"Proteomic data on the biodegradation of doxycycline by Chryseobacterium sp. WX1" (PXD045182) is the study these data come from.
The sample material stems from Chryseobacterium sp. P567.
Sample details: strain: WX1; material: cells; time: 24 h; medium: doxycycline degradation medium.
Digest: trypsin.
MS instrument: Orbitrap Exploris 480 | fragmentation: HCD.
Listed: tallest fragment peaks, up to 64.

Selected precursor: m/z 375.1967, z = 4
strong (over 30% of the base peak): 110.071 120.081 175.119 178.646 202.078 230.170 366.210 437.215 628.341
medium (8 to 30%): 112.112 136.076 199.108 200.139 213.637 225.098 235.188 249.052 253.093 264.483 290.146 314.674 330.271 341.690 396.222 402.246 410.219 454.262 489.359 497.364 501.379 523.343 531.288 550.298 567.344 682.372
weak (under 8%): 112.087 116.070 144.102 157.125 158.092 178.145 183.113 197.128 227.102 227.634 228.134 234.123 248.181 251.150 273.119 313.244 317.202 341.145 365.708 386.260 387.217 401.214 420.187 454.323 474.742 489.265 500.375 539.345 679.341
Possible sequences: {"[TMT6plex]-SHVEHEIFDR": 0.70, "[TMT6plex]-SHIDHEIFDR": 0.20}
Different peptides fit this precursor.
Precursor neutral mass: 1496.758 Da
Ion assignments for the leading candidate:
ion	m/z
Imm-H	110.071
Imm-R-NH3	112.087
Imm-F	120.081
y_1-NH3	158.092
y_1	175.119
b_2^2	227.634
cleaved tag	230.170
y_2-NH3	273.119
y_2	290.146
b_1	317.202
b_4^2	341.690
b_5-H2O^2	401.214
b_5^2	410.219
y_3-NH3	420.187
y_3	437.215
b_2	454.262
b_6^2	474.742
b_7^2	531.288
y_4	550.298
y_5	679.341
b_4	682.372